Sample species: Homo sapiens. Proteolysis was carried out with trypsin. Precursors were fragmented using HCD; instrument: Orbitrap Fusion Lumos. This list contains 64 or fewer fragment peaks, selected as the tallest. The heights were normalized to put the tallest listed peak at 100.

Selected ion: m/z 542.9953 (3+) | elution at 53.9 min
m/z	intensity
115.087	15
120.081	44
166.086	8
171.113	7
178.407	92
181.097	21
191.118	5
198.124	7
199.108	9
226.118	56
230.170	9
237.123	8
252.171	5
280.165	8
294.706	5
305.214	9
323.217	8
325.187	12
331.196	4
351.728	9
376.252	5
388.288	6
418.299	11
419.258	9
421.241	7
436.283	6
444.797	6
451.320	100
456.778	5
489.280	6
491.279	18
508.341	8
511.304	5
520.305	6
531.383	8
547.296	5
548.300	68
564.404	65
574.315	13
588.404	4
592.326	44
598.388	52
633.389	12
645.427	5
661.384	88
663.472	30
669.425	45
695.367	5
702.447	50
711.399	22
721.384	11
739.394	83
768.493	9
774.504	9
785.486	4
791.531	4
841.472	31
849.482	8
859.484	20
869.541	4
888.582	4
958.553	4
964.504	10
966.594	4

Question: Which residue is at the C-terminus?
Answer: Residue: lysine (K).

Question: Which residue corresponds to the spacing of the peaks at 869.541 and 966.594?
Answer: The residue mass of proline (P) is 97.053, which matches the gap of 97.053.

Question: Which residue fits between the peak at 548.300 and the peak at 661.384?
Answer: Gap of 113.084 observed, consistent with residue mass 113.084 for leucine or isoleucine (L/I).

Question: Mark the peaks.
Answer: y_1 at 451.320 | y_2 at 598.388 | y_3 at 669.425 | y_4 at 768.493 | y_5 at 869.541 | y_6 at 966.594 | b_1 at 419.258 | b_2 at 548.300 | b_3 at 661.384 | b_5 at 859.484 | b_6 at 958.553 | b_5-H2O at 841.472 | a_2 at 520.305 | a_3 at 633.389 | immonium F at 120.081 | whole tag at 305.214

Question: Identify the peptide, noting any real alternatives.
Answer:
1. (+304.21)-NELPTVAFK(+304.21) [99%]